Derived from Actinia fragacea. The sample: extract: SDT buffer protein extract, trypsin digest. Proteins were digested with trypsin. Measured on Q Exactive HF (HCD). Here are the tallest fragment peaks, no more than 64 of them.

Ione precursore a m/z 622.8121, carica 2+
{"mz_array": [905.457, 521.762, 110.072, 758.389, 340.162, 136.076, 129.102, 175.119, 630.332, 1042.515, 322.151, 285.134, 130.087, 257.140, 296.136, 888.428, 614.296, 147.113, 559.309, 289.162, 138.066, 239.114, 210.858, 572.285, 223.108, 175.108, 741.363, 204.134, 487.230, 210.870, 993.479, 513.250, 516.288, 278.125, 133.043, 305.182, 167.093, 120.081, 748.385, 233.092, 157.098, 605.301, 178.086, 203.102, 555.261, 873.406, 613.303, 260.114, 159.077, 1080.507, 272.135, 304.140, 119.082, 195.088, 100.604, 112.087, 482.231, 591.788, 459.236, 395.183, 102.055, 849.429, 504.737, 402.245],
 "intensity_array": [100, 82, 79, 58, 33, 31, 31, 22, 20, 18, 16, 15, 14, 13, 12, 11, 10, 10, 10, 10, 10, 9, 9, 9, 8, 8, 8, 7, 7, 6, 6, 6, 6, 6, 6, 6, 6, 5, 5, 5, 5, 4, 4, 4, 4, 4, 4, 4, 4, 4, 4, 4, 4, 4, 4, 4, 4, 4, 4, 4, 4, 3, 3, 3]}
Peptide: TTHFQNNLNR
Posterior probability: 0.99
Next best: none close
Modified residues: none
Formula: C52H81N19O17
Monoisotopic mass: 1243.6058 Da
Mass error: +3.1 ppm
Bond coverage: 9 of 9
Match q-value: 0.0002
Peaks accounted for: y1 +R 175.12, y2 +N 289.16, y3 +L 402.25, y4 +N 516.29, y5 +N 630.33, y6 +Q 758.39, y7 +F 905.46, y8 +H 1042.52, y8++ 521.76, y9++ +T 572.29, b2 +TT 203.10, b3 +H 340.16, b4 +F 487.23, y2-NH3 272.14, y5-NH3 613.30, y6-NH3 741.36, y7-NH3 888.43, y8-NH3++ 513.25, b3-H2O 322.15, a2 175.11, a4 459.24, precursor-NH3++ 614.30, int TH 239.11, int HF-CO 257.14, int HF 285.13, immonium H 110.07, immonium R-NH3 112.09, immonium F 120.08